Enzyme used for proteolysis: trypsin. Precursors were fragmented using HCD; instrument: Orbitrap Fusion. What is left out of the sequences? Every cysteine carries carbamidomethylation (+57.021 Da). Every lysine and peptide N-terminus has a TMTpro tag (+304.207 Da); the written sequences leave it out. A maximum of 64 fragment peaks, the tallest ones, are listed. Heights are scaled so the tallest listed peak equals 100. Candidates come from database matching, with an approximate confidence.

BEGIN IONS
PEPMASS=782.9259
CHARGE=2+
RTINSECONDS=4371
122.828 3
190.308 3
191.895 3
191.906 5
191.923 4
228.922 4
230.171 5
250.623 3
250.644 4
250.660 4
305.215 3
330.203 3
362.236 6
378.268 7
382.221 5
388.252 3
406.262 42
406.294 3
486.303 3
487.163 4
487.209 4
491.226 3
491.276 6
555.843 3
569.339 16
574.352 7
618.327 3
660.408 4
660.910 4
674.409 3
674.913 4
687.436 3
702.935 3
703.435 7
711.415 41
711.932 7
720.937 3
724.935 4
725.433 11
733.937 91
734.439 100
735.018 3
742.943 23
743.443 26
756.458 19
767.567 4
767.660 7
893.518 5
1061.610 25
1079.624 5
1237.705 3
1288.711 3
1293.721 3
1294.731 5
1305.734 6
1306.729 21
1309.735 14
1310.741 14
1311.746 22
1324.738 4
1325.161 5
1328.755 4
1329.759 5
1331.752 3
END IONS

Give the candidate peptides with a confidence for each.
TPALS[+79.9663]PQRPLT
Confidence: 99%

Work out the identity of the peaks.
| m/z | ion |
|---|---|
| 305.215 | whole tag |
| 330.203 | y3 |
| 378.268 | a1 |
| 382.221 | int PQR |
| 406.262 | b1 |
| 486.303 | y4 |
| 569.339 | b8-H3PO4^2 |
| 574.352 | b3 |
| 618.327 | b8^2 |
| 674.409 | b10-H3PO4^2 |
| 674.913 | b10-H3PO4^2 iso1 |
| 687.436 | b4 |
| 711.415 | y6 |
| 733.937 | precursor-H3PO4^2 |
| 734.439 | precursor-H3PO4^2 iso1 |
| 756.458 | b5-H3PO4 |
| 893.518 | y8-H3PO4 |
| 1061.610 | y10-H3PO4 |

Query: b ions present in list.
b1, b3, b4 and b8.

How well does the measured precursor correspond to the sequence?
Theoretical m/z 782.9246; mass error +1.7 ppm.